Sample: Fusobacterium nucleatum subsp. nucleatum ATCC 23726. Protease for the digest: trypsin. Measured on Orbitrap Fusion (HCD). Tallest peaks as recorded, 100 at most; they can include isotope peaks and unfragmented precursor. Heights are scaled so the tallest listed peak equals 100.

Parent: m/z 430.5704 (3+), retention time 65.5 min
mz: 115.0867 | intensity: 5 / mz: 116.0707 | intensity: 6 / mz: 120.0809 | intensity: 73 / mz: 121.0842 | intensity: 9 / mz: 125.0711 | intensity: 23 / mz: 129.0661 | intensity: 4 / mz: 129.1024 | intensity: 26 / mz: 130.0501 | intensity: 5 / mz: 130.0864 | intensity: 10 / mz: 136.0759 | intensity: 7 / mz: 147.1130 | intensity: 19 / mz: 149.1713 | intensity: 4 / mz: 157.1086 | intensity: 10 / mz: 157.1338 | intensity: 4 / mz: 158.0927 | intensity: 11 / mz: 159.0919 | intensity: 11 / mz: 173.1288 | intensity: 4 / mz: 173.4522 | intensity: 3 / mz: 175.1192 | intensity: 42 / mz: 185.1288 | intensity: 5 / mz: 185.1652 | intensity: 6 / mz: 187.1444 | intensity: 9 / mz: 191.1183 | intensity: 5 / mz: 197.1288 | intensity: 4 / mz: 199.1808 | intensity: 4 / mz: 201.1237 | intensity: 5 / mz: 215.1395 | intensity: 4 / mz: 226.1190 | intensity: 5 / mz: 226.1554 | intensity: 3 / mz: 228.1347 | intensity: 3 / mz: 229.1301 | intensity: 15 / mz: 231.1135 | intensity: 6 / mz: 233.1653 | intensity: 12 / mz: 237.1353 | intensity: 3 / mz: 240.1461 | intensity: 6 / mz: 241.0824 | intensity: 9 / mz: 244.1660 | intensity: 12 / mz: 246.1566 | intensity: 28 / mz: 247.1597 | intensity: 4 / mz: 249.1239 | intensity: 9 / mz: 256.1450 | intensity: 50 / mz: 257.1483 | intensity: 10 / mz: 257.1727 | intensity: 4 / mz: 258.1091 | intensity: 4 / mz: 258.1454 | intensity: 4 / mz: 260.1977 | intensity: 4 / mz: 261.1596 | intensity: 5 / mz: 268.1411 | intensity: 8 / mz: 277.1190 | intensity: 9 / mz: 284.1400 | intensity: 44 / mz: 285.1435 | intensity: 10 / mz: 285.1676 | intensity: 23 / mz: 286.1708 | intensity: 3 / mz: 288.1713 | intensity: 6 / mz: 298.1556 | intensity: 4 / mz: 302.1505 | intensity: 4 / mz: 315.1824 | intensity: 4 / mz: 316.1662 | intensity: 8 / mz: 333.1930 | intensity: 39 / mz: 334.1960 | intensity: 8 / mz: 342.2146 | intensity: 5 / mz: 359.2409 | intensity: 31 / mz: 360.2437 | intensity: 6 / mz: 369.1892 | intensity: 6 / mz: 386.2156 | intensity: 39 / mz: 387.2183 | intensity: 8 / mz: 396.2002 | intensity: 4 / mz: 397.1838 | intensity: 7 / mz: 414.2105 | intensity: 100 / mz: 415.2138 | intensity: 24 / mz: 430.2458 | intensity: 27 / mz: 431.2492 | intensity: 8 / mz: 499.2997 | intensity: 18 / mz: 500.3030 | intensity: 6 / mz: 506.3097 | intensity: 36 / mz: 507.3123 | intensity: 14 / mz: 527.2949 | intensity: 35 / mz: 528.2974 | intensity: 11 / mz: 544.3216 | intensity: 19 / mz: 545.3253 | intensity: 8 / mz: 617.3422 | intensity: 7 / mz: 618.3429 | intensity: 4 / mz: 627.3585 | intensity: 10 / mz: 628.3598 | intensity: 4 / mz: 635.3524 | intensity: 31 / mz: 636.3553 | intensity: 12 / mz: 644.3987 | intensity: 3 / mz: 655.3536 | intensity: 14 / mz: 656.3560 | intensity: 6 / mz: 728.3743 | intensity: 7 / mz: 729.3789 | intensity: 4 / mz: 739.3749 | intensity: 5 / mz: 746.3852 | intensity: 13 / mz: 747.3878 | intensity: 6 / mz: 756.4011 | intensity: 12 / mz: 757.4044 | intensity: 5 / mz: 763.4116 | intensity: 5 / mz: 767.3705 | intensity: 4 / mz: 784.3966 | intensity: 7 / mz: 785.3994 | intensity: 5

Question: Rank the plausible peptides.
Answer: RQELQEFIAR 99%

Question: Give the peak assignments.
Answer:
175.1192: y_1
246.1566: y_2
359.2409: y_3
506.3097: y_4
635.3524: y_5
763.4116: y_6
285.1676: b_2
414.2105: b_3
527.2949: b_4
655.3536: b_5
784.3966: b_6
157.1086: y_1-H2O
158.0927: y_1-NH3
229.1301: y_2-NH3
342.2146: y_3-NH3
617.3422: y_5-H2O
746.3852: y_6-NH3
268.1411: b_2-NH3
396.2002: b_3-H2O
397.1838: b_3-NH3
767.3705: b_6-NH3
257.1727: a_2
386.2156: a_3
499.2997: a_4
627.3585: a_5
756.4011: a_6
157.1338: int(IA-CO)
185.1288: int(IA)
233.1653: int(FI-CO)
249.1239: int(EF-CO)
258.1091: int(QE)
261.1596: int(FI)
277.1190: int(EF)
120.0809: immonium F
121.0842: immonium F iso1
247.1597: y_2 iso1
286.1708: b_2 iso1
360.2437: y_3 iso1
387.2183: a_3 iso1
415.2138: b_3 iso1
500.3030: a_4 iso1
507.3123: y_4 iso1
528.2974: b_4 iso1
618.3429: y_5-H2O iso1
628.3598: a_5 iso1
636.3553: y_5 iso1
656.3560: b_5 iso1
747.3878: y_6-NH3 iso1
757.4044: a_6 iso1
785.3994: b_6 iso1

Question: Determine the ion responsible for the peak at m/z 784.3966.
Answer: m/z 784.3966 is assigned as b_6, that is, the first 6 residues (RQELQE), charge 1+.

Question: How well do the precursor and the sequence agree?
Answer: The deviation from the calculated m/z of 430.5702 is +0.5 ppm.

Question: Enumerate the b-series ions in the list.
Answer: b2, b3, b4, b5 and b6.

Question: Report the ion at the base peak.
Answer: m/z 414.2105 is b_3: the first 3 residues (RQE), charge 1+.